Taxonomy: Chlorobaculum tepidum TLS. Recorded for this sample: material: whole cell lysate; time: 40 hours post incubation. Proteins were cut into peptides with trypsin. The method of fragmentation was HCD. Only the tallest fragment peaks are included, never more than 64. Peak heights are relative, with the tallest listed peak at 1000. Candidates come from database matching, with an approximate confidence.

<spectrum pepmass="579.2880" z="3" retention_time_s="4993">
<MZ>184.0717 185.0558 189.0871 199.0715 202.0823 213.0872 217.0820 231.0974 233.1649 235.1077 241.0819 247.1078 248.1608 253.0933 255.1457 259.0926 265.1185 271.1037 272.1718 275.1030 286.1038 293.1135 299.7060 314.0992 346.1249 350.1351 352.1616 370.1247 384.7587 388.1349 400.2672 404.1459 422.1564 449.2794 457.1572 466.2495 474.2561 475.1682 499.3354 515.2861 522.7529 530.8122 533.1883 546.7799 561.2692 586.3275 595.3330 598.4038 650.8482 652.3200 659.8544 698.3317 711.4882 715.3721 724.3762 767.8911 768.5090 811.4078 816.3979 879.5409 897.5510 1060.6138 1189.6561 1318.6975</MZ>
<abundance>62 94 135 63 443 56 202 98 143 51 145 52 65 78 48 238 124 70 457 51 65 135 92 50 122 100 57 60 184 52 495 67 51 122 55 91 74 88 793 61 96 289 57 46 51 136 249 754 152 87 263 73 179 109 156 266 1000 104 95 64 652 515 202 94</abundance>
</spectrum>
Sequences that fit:
1. NSSEEEYEGLVVKPR [0.99]
Modified residues: none
Annotation: 768.5090 -> y7; 499.3354 -> y4; 598.4038 -> y5; 897.5510 -> y8; 1060.6138 -> y9; 400.2672 -> y3; 272.1718 -> y2; 202.0823 -> b2; 530.8122 -> y9^2; 767.8911 -> y13^2; 659.8544 -> y11^2; 595.3330 -> y10^2; 259.0926 -> int EE; 1189.6561 -> y10; 217.0820 -> int SE; 384.7587 -> y7^2; 711.4882 -> y6; 724.3762 -> y12^2; 650.8482 -> y11-18^2; 241.0819 -> int EE-18; 586.3275 -> y10-18^2; 293.1135 -> int EY; 189.0871 -> int SE-28; 265.1185 -> int EY-28; 346.1249 -> int SEE; 449.2794 -> y8^2; 715.3721 -> y12-18^2; 811.4078 -> y14^2; 350.1351 -> int YEG; 231.0974 -> int EE-28; 185.0558 -> b2-17; 1318.6975 -> y11; 299.7060 -> y5^2; 475.1682 -> int SEEE; 271.1037 -> b3-18; 404.1459 -> int EEY-18; 879.5409 -> y8-18; 199.0715 -> int SE-18; 184.0717 -> b2-18; 370.1247 -> int EEE-18; 388.1349 -> int EEE; 422.1564 -> int EEY; 275.1030 -> int EY-18; 255.1457 -> y2-17